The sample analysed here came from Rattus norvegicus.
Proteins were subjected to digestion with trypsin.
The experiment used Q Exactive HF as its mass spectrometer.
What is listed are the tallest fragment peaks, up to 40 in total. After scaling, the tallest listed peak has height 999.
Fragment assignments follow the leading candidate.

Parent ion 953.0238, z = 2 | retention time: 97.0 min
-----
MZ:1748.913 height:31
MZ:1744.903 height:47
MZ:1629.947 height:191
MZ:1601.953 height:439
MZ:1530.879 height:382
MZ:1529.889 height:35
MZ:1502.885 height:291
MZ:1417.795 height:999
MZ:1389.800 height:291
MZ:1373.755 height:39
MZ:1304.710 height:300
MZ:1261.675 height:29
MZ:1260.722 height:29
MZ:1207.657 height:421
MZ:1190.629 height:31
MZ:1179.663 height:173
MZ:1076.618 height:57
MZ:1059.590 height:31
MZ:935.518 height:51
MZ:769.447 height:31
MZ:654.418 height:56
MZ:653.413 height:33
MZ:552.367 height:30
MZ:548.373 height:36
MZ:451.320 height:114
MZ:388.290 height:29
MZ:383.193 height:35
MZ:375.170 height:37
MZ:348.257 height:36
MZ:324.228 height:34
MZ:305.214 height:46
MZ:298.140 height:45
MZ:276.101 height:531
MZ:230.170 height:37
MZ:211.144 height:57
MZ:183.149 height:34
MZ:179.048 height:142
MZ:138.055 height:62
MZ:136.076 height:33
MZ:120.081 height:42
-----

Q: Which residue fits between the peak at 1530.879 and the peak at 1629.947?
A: The difference is 99.068, which corresponds to valine (V), residue mass 99.068.

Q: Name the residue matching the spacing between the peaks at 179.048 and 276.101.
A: The residue mass of proline (P) is 97.053, which matches the gap of 97.053.

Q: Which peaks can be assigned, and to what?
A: y1 179.05, y2 276.10, y3 375.17, b7 1076.62, b8 1207.66, b9 1304.71, b10 1417.80, b11 1530.88, b12 1629.95, b7-17 1059.59, b8-17 1190.63, a8 1179.66, a10 1389.80, a11 1502.89, a12 1601.95, PL-28 internal 183.15, PL internal 211.14, PLI internal 324.23, F immonium 120.08, intact tag 305.21

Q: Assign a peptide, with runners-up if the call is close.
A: [+304.2071]-NRPSLFGMPLIVPC[+57.0215]
Conf.: 0.99
Also possible: -

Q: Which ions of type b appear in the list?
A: b7, b8, b9, b10, b11 and b12.

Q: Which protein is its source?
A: ubiquitinyl hydrolase 1 (Usp32, A0ABK0LXJ2), residues 1167 to 1180; it is shared, with other genes numbering 1.

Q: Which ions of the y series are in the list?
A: y1, y2 and y3.

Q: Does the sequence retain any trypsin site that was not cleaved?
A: No.